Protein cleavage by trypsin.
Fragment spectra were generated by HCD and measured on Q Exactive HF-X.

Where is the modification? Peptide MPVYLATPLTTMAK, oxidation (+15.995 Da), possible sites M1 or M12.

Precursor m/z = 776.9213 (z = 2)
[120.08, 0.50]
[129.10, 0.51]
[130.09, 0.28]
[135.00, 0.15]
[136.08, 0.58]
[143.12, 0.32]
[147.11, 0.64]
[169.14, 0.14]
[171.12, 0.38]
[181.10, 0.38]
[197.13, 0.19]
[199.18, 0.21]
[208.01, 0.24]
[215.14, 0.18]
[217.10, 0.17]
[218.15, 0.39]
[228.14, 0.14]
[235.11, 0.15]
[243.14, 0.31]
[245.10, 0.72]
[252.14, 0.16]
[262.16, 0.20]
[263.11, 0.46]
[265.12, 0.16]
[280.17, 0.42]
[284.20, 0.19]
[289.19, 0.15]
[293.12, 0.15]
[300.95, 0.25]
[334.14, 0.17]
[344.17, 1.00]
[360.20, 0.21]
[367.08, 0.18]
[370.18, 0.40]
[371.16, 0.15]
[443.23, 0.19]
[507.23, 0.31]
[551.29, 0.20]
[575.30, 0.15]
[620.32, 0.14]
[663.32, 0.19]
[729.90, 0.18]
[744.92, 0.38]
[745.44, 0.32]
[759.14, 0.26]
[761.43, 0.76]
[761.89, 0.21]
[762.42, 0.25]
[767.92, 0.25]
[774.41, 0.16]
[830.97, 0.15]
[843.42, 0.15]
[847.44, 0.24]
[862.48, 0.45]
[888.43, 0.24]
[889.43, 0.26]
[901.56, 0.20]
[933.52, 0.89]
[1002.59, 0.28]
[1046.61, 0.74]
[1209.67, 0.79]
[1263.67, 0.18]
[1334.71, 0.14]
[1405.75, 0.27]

The evidence from b3 at 344.17, y9 at 933.52 and y11 at 1209.67 fits M1 and not M12. site: M1 | peptide: M[+15.9949]PVYLATPLTTMAK.

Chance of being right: 0.99
Identified fragments:
y1-H2O	129.10
y1-NH3	130.09
immonium Y	136.08
y1	147.11
int. PV-CO	169.14
b2-CH4SO	181.10
int. PV	197.13
int. LT	215.14
a2	217.10
y2	218.15
b2	245.10
b3-CH4SO	280.17
b3	344.17
int. PVY	360.20
b4-CH4SO	443.23
b4	507.23
y5	551.29
b5	620.32
parent-CH4SO^2+	744.92
y7	761.43
parent-H2O^2+	767.92
y8	862.48
y9	933.52
y10	1046.61
y11	1209.67